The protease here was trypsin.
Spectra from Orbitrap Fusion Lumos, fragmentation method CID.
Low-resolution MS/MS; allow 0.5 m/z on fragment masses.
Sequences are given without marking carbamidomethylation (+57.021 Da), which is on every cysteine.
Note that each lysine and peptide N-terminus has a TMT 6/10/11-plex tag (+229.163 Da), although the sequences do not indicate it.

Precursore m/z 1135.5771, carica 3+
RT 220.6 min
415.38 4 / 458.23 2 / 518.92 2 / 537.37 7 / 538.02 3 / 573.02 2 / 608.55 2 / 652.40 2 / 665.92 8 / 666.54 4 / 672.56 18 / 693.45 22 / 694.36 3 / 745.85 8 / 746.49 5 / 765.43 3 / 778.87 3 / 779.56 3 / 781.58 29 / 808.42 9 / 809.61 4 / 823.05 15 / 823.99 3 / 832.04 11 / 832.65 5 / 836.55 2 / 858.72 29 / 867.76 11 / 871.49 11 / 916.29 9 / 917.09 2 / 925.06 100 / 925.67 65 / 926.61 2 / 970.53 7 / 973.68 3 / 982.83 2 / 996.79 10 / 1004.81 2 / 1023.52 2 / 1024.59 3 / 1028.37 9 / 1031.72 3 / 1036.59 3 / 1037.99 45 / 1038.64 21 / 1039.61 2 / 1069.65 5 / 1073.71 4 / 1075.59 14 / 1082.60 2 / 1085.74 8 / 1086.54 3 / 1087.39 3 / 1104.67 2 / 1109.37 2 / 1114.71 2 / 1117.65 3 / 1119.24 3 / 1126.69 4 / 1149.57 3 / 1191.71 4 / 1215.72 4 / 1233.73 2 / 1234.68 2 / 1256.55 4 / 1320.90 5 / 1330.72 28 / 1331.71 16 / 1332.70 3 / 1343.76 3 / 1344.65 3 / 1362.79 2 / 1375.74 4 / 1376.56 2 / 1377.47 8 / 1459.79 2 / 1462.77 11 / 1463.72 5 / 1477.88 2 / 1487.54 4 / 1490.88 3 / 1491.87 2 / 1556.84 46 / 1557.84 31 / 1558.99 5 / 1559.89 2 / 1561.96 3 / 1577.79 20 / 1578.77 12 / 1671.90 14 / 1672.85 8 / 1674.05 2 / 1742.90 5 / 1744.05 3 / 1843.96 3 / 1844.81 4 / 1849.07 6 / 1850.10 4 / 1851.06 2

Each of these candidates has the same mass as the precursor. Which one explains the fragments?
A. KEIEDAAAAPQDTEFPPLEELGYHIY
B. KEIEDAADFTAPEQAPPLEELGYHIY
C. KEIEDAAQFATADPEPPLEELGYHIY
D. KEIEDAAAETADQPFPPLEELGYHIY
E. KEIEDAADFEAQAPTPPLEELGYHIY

C fits best. b and y ions matched in the spectrum: 22 for A, 22 for B, 39 for C, 22 for D and 21 for E.

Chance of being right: 99%
Peak labels:
652.40 → y5
765.43 → y6
1023.52 → y8
1233.73 → y10
1330.72 → y11
665.92 → y11^2
1459.79 → y12
1556.84 → y13
778.87 → y13^2
1671.90 → y14
836.55 → y14^2
1742.90 → y15
1843.96 → y16
1073.71 → b5
573.02 → b6^2
1343.76 → b8
672.56 → b8^2
1490.88 → b9
745.85 → b9^2
1561.96 → b10
781.58 → b10^2
832.04 → b11^2
867.76 → b12^2
1849.07 → b13
925.06 → b13^2
973.68 → b14^2
1191.71 → b18^2
1320.90 → b20^2
1377.47 → b21^2
1487.54 → b23^2
1075.59 → b25^3
823.05 → b11-H2O^2
858.72 → b12-H2O^2
916.29 → b13-H2O^2
1462.77 → a9
1037.99 → b15^2 or b24^3
1234.68 → y10 13C
1331.71 → y11 13C
1344.65 → b8 13C
1491.87 → b9 13C
1557.84 → y13 13C
1672.85 → y14 13C
1744.05 → y15 13C
1844.81 → y16 13C
1850.10 → b13 13C